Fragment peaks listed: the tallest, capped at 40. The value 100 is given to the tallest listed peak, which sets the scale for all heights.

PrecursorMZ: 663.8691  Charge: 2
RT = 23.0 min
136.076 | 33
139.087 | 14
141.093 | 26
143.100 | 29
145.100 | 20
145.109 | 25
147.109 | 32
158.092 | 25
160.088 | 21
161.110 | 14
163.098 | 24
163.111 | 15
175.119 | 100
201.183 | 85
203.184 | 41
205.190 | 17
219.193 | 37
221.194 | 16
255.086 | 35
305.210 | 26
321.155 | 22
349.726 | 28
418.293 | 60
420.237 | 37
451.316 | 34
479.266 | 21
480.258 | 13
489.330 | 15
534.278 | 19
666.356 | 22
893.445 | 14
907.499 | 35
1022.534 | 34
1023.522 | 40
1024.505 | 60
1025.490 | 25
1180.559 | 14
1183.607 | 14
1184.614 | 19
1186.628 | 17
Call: (itraq8)-DNIVGSVYR
Estimated confidence: 90%
Formula: C51[13C]7H95N16[15N]O18; Explained intensity: 23%; Protein: magnesium chelatase (chlH, B0JSZ7); Residues: 741-749; Taxon: Microcystis aeruginosa; Residues whose order the peaks leave open: I3-Y8
Annotation:
| m/z | ion |
|---|---|
| 136.076 | immonium Y |
| 158.092 | y1-NH3+ |
| 175.119 | y1+ |
| 321.155 | y2-NH3+ |
| 420.237 | b1+ |
| 534.278 | b2+ |
| 907.499 | y8+ |

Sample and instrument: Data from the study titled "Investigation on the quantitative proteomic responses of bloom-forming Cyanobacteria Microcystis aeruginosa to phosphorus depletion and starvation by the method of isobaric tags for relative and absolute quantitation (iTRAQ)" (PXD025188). Sample species: Microcystis aeruginosa. Experimental condition: strain: FACHB-905; material: cells; medium: BG-11 with varied phosphorus; time: 7 days; mixed conditions: phosphorus 5.4 mg/L (2 replicates), 0.054 mg/L (3 replicates), 0 mg/L (3 replicates); fraction: SCX fraction 5. Digestion was done with trypsin. The peptide ions were fragmented by HCD; the mass spectrometer was Q Exactive HF.